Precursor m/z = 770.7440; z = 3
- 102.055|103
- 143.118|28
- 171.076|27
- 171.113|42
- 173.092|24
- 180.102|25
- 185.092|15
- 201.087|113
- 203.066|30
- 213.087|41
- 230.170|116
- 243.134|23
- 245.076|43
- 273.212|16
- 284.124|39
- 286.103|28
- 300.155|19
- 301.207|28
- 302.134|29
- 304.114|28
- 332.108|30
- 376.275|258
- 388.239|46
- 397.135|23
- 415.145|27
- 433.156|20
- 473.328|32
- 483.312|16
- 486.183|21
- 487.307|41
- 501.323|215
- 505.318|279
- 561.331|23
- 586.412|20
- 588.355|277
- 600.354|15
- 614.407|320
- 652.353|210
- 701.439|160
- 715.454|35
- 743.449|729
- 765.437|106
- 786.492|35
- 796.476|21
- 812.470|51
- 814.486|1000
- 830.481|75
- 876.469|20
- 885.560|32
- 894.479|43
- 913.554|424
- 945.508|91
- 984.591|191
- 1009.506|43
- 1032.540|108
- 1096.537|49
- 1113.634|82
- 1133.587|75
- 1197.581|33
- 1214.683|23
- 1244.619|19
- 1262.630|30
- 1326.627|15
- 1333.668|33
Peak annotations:
| m/z | ion |
|---|---|
| 376.275 | y1+ |
| 505.318 | y2+ |
| 652.353 | y3+ |
| 765.437 | y4+ |
| 894.479 | y5+ |
| 1009.506 | y6+ |
| 1096.537 | y7+ |
| 1197.581 | y8+ |
| 1326.627 | y9+ |
| 301.207 | b1+ |
| 388.239 | b2+ |
| 501.323 | b3+ |
| 614.407 | b4+ |
| 743.449 | b5+ |
| 814.486 | b6+ |
| 913.554 | b7+ |
| 984.591 | b8+ |
| 1113.634 | b9+ |
| 1214.683 | b10+ |
| 487.307 | y2-H2O+ |
| 588.355 | y3-CH4SO+ |
| 701.439 | y4-CH4SO+ |
| 830.481 | y5-CH4SO+ |
| 876.469 | y5-H2O+ |
| 945.508 | y6-CH4SO+ |
| 1032.540 | y7-CH4SO+ |
| 1133.587 | y8-CH4SO+ |
| 1262.630 | y9-CH4SO+ |
| 1333.668 | y10-CH4SO+ |
| 483.312 | b3-H2O+ |
| 796.476 | b6-H2O+ |
| 273.212 | a1+ |
| 473.328 | a3+ |
| 586.412 | a4+ |
| 715.454 | a5+ |
| 786.492 | a6+ |
| 885.560 | a7+ |
| 143.118 | internal-AV-CO |
| 171.113 | internal-AV |
| 173.092 | internal-EA-CO |
| 201.087 | internal-EA |
| 203.066 | internal-SD |
| 243.134 | internal-IE |
| 245.076 | internal-DE |
| 284.124 | internal-AET-H2O |
| 286.103 | internal-TSD-H2O |
| 300.155 | internal-EAV |
| 302.134 | internal-AET |
| 304.114 | internal-TSD |
| 332.108 | internal-SDE |
| 433.156 | internal-ETSD |
| 102.055 | immonium E |
| 230.170 | intact tag |
Assignment: [+229.1629]-ASLIEAVAETSDELM[+15.9949]EK[+229.1629]
Confidence: firm, 99%
Modified residues: a TMT 6/10/11-plex tag on the N-terminus, oxidation on M15 and a TMT 6/10/11-plex tag on K17
Calculated mass: 2309.2078 Da
Mass error: +1.0 ppm
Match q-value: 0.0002
Measured neutral mass: 2309.210 Da

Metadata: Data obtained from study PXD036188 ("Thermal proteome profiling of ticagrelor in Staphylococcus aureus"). The sample comes from Staphylococcus aureus. The sample: tmt mix: ticagrelor doses and temperatures (2D thermal proteome profiling). Proteins were digested with trypsin. Instrument used: Q Exactive.